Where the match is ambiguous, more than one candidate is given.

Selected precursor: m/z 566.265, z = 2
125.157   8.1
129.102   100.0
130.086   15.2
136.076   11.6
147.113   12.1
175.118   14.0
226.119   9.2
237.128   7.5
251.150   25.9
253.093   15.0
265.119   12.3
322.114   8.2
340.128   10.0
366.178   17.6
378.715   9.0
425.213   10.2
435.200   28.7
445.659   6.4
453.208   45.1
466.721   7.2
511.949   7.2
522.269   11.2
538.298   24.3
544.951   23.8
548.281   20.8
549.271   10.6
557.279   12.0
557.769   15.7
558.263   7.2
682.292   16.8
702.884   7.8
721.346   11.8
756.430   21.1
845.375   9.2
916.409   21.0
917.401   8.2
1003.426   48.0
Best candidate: KSAYC(+57.02)PYSR
Assignment confidence: almost certain
Alternatives: none in contention
Modifications: carbamidomethylation on C5
Elemental formula: C49H74N14O15S
Calculated mass: 1130.5179 Da
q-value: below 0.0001
Order not fixed by the main ion series: Y7-S8
Explained peaks:
* 1003.426 = y8
* 916.409 = y7
* 682.292 = y5
* 175.118 = y1
* 136.076 = Y immonium
* 522.269 = y4
* 425.213 = y3
* 845.375 = y6

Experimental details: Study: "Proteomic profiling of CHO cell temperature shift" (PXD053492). The sample derives from Cricetulus griseus. Recorded for this sample: strain: CHO-K1 (monoclonal antibody producing); material: cells; medium: SFM-II; treatment: 37 °C (no shift). Digestion enzyme: trypsin. How were the spectra acquired? On Orbitrap Eclipse, using HCD.